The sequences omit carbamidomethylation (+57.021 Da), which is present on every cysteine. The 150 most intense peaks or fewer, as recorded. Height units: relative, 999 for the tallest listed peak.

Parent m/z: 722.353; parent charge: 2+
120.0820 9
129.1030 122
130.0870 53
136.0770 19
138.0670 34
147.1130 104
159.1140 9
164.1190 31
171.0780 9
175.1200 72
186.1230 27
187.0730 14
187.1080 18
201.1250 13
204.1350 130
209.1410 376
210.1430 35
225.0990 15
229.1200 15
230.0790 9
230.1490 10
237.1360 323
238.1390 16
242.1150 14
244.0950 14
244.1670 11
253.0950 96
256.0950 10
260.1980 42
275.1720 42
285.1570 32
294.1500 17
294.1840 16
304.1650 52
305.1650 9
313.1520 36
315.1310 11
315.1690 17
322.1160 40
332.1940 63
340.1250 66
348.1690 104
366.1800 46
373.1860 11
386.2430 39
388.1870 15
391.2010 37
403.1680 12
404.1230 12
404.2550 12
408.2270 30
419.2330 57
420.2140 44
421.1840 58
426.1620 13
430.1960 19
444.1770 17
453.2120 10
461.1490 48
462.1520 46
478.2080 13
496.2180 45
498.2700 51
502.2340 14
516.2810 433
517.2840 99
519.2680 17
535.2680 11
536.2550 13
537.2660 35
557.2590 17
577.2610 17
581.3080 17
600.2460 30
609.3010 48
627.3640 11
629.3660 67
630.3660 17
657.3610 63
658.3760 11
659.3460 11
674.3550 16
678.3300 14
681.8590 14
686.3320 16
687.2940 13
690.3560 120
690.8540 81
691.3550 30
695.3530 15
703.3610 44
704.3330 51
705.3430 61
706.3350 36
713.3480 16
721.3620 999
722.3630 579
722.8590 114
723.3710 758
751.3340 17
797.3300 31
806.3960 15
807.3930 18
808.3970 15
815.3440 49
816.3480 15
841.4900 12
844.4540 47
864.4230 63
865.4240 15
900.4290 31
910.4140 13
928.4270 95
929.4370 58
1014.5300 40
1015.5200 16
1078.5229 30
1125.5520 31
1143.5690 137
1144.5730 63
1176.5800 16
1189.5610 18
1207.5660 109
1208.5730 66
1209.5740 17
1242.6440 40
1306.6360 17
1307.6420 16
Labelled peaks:
147.1130 y1
204.1350 y2
275.1720 y3
332.1940 y4
516.2810 y6
629.3660 y7
844.4540 y9
1078.5229 y11
1207.5660 y12
1306.6360 y13
237.1360 b2
366.1800 b3
453.2120 b4
600.2460 b5
815.3440 b7
928.4270 b8
129.1030 y1-H2O
130.0870 y1-NH3
186.1230 y2-H2O
187.1080 y2-NH3
315.1690 y4-NH3
498.2700 y6-H2O
1014.5300 y11-CH4SO
1143.5690 y12-CH4SO
1189.5610 y12-H2O
1242.6440 y13-CH4SO
348.1690 b3-H2O
797.3300 b7-H2O
864.4230 b8-CH4SO
910.4140 b8-H2O
209.1410 a2
900.4290 a8
690.3560 precursor-CH4SO^2
713.3480 precursor-H2O^2
201.1250 int(VE-CO)
229.1200 int(VE)
242.1150 int(PSG)
313.1520 int(PSGA)
210.1430 a2 iso1
238.1390 b2 iso1
517.2840 y6 iso1
630.3660 y7 iso1
690.8540 precursor-CH4SO^2 iso1
691.3550 precursor-CH4SO^2 iso2
816.3480 b7 iso1
865.4240 b8-CH4SO iso1
929.4370 b8 iso1
1144.5730 y12-CH4SO iso1
1208.5730 y12 iso1
1209.5740 y12 iso2
1307.6420 y13 iso1
Likeliest peptide: HVESM[+15.9949]SQLPSGAGK, firm, 99%
Elemental formula: C59H98N18O22S
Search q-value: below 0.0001
Order not fixed by the main ion series: S6-Q7, P9-S10

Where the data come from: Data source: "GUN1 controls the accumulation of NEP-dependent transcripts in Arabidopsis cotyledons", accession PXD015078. Species of origin: Arabidopsis thaliana. Soluble proteins from ground 6 DAS seedlings in HEPES buffer, short SDS-PAGE, in-gel trypsin digestion; nanoLC on a 40 cm C18 column, 60 min gradient, Q Exactive HF DDA (top 30). The proteins had been digested by trypsin.